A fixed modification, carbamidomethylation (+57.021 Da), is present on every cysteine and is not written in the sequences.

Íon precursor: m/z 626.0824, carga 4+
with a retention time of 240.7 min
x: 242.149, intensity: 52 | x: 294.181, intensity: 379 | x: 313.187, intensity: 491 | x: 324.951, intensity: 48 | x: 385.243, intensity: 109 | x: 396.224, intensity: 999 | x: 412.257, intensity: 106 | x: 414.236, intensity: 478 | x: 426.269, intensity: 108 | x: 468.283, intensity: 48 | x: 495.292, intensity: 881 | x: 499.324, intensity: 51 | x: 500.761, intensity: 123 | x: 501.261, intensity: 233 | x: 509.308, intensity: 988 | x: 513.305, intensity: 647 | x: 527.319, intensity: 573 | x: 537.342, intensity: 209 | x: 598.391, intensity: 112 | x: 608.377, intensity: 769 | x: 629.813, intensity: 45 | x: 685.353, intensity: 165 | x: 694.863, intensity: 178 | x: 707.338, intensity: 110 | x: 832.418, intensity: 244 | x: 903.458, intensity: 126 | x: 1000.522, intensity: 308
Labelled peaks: 294.181 = y2, 500.761 = y8^2, 685.353 = y5, 694.863 = b12^2, 832.418 = y6, 903.458 = y7, 1000.522 = y8
Matches:
1) QDGRDYKLGIIEIPAFYLDFK, good, 90%
Elemental formula: C118H177N27O33; Calculated monoisotopic mass: 2500.3002 Da; Bonds covered: 6 of 20; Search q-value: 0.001; Source protein: Tail-specific protease prc (prc, Q88M55); Location: 370-390; Observed mass: 2500.300 Da; Order not fixed by the main ion series: Q1-E12, Y17-D19, F20-K21

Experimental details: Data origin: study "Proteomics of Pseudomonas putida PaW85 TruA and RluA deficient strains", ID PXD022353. In terms of species, the sample is from Pseudomonas putida KT2440. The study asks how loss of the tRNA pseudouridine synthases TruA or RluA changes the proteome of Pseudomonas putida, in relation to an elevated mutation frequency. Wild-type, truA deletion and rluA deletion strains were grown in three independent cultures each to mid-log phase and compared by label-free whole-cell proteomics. Sample details: strain: PaW85 (KT2440 isogenic); material: whole cells; genotype: truA deletion; medium: M9 glucose + casamino acids; time: mid-log phase. The digestion used trypsin. Acquired on LTQ Orbitrap XL.